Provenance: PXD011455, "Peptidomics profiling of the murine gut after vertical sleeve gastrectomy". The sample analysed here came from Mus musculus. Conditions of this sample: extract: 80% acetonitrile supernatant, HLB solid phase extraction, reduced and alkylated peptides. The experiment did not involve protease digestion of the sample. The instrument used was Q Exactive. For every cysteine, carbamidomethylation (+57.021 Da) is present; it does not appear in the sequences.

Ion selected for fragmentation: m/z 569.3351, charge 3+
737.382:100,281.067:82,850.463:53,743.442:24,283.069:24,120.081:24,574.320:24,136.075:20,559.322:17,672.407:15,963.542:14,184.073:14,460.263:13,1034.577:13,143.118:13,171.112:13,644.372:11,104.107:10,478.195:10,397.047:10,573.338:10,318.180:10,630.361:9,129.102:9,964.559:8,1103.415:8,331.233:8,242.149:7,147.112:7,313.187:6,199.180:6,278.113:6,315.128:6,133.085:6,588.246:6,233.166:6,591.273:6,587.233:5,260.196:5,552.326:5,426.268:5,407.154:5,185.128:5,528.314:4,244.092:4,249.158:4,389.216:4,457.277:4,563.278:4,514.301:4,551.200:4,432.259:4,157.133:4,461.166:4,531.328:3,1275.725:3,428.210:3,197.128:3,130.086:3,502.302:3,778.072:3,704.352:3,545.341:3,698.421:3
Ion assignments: 120.08 immonium F, 129.10 y1-H2O, 130.09 y1-NH3, 136.08 immonium Y, 143.12 a2, 147.11 y1, 157.13 internal AL-CO, 171.11 b2, 185.13 internal AL, 242.15 internal LGA, 244.09 internal NE, 260.20 y2, 278.11 internal YN, 313.19 internal GALA, 315.13 internal NEA, 318.18 b3, 331.23 y3, 389.22 internal AFLG, 407.15 internal YNE, 428.21 internal NEAL, 478.20 internal YNEA, 531.33 a6, 559.32 b6, 574.32 y5, 672.41 b7, 737.38 y6, 743.44 b8, 850.46 y7, 963.54 y8, 1034.58 y9, 1275.73 y12
Assignment: VAFLGALALIYNEALK
Reliability: almost certain
Lower-ranked matches: nothing close
Formula: C82H132N18O21 | Monoisotopic mass: 1704.9814 Da | Precursor mass error: +1.2 ppm | Explained intensity: 60% | Cleavages seen: 12 of 15 | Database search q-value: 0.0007 | Organism: Mus musculus | Precursor neutral mass: 1704.983 Da | Order not fixed by the main ion series: V1-A2, G5-A6, N12-E13